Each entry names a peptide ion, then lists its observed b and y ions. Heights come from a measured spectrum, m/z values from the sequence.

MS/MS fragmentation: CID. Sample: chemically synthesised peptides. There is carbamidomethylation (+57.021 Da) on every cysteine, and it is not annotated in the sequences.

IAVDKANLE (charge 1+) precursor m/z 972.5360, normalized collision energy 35
825.483|100 b8
598.356|24 b6
712.399|19 b7
689.346|13 y6
527.319|10 b5
788.415|9 y7
574.320|8 y5
399.224|4 b4
859.452|3 y8

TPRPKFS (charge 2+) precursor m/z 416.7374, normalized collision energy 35
364.216|100 b6^2+
355.209|81 b3
580.357|43 b5
253.118|27 y2
366.214|16 y6^2+
478.266|7 y4
290.682|3 b5^2+
317.687|3 y5^2+
381.213|3 y3
727.425|3 b6
634.367|2 y5
226.634|1 b4^2+
452.262|1 b4
731.420|1 y6

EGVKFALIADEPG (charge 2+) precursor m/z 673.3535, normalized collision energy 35
1173.615|100 b11
858.508|50 b8
488.199|23 y5
929.545|14 b9
601.283|13 y6
745.424|13 b7
1044.572|11 b10
587.311|8 b11^2+
635.838|8 b12^2+
632.340|6 b6
714.367|6 y7
522.790|5 b10^2+
302.135|3 y3
417.162|3 y4
580.322|3 y11^2+
608.832|3 y12^2+
932.472|3 y9
1060.567|3 y10
561.303|2 b5
785.404|2 y8
429.758|1 b8^2+
465.276|1 b9^2+
530.787|1 y10^2+

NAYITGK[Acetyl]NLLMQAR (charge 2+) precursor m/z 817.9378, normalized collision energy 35
790.409|100 b7
1173.641|88 y10
505.255|68 y4
1072.593|54 y9
725.398|44 y12^2+
1130.620|43 b10
618.339|41 y5
845.466|34 y7
1286.725|33 y11
349.151|30 b3
1017.536|27 b9
374.215|26 y3
1261.661|26 b11
1460.757|21 b13
1389.719|20 b12
462.235|16 b4
731.423|16 y6
643.866|14 y11^2+
1015.572|14 y8
563.282|11 b5
760.916|11 y13^2+
246.156|6 y2
587.324|6 y10^2+
695.363|5 b12^2+
904.452|5 b8
620.304|4 b6
565.814|3 b10^2+
631.334|3 b11^2+
730.882|3 b13^2+
1449.788|3 y12
395.708|2 b7^2+
508.289|2 y8^2+
536.800|2 y9^2+
509.272|1 b9^2+

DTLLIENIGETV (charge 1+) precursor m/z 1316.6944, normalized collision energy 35
912.504|100 b8
1199.615|82 b11
1098.568|55 b10
799.420|16 b7
969.525|16 b9
761.368|10 y7
632.325|8 y6
556.334|5 b5
685.377|5 b6
874.452|5 y8
987.536|4 y9
443.250|3 b4
1100.620|3 y10
1201.667|2 y11

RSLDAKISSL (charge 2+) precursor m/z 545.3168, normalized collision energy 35
472.251|100 b4
618.382|53 y6
671.383|43 b6
784.468|39 b7
436.253|33 b8^2+
479.769|26 b9^2+
392.737|25 b7^2+
219.134|12 y2
306.166|12 y3
871.500|12 b8
846.493|8 y8
419.250|6 y4
357.224|5 b3
467.266|4 y9^2+
244.140|2 b2
336.195|2 b6^2+
733.409|2 y7
933.525|2 y9
958.532|2 b9

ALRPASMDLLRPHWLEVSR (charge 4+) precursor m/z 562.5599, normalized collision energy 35
729.904|100 b13^2+
490.262|36 y4
603.346|29 y5
548.965|27 b14^3+
760.920|21 y12^2+
646.865|19 y10^2+
469.274|17 y11^3+
703.407|13 y11^2+
842.419|13 b8
629.673|12 b16^3+
586.659|11 b15^3+
603.986|10 y15^3+
361.219|9 y3
551.296|8 y13^3+
612.848|8 b11^2+
822.943|8 b14^2+
486.938|7 b13^3+
507.616|7 y12^3+
590.323|7 y9^2+
596.352|7 b6
478.255|6 b9^2+
534.797|6 b10^2+
395.216|5 y6^2+
688.370|5 y17^3+
341.230|4 b3
431.579|4 y10^3+
727.392|4 b7
789.425|4 y6
185.128|3 b2
255.163|3 b5^2+
262.151|3 y2
298.679|3 b6^2+
463.746|3 y7^2+
509.319|3 b5
512.272|3 y8^2+
662.696|3 b17^3+
826.440|3 y13^2+
175.119|2 y1
421.713|2 b8^2+
580.307|2 y14^3+
636.337|2 y16^3+
661.374|2 b12^2+
726.065|2 y18^3+
955.503|2 b9
341.851|1 y8^3+
691.707|1 b18^3+
879.485|1 b15^2+

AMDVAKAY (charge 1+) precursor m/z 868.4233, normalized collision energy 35
687.349|100 b7
488.217|17 b5
616.312|8 b6
381.213|5 y3
318.112|4 b3
417.180|4 b4
551.319|4 y5
452.250|3 y4
666.346|2 y6

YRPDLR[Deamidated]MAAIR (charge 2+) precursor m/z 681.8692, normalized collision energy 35
532.251|100 b4
831.487|71 y7
1043.567|50 y9
320.172|28 b2
561.318|24 y5
1188.619|19 b10
1004.498|14 b8
430.277|12 y4
645.336|9 b5
359.240|8 y3
502.753|7 b8^2+
933.461|7 b7
1075.535|7 b9
600.338|6 y10^2+
718.403|6 y6
802.421|6 b6
538.271|5 b9^2+
288.203|4 y2
416.247|4 y7^2+
522.287|4 y9^2+
946.514|4 y8
417.224|3 b3
594.813|3 b10^2+
467.234|2 b7^2+
401.714|1 b6^2+

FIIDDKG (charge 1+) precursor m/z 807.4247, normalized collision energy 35
604.298|100 b5
547.272|65 y5
732.393|52 b6
434.188|41 y4
319.161|40 y3
489.271|34 b4
261.160|33 b2
374.244|13 b3
660.356|5 y6

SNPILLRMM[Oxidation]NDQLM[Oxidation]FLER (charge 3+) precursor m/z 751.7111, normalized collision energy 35
1026.526|100 y16^2+
921.457|46 y14^2+
730.323|36 y11^2+
715.350|27 b12^2+
638.387|25 b6
711.349|25 y5
808.373|23 y12^2+
864.915|21 y13^2+
975.486|20 b16^2+
771.892|18 b13^2+
824.433|18 y6
845.410|18 b14^2+
977.999|14 y15^2+
564.314|12 y4
918.944|12 b15^2+
952.492|12 y7
1040.007|12 b17^2+
651.321|11 b11^2+
1067.519|9 y8
593.807|7 b10^2+
794.488|7 b7
304.162|5 y2
417.246|5 y3
525.303|5 b5
536.786|5 b9^2+
591.285|5 y9^2+
1181.562|5 y9
299.135|4 b3
412.219|4 b4
412.720|4 y6^2+
476.750|4 y7^2+
664.802|4 y10^2+
1186.607|4 b10
1328.597|4 y10
534.263|2 y8^2+
925.529|2 b8
1072.564|2 b9
1301.634|2 b11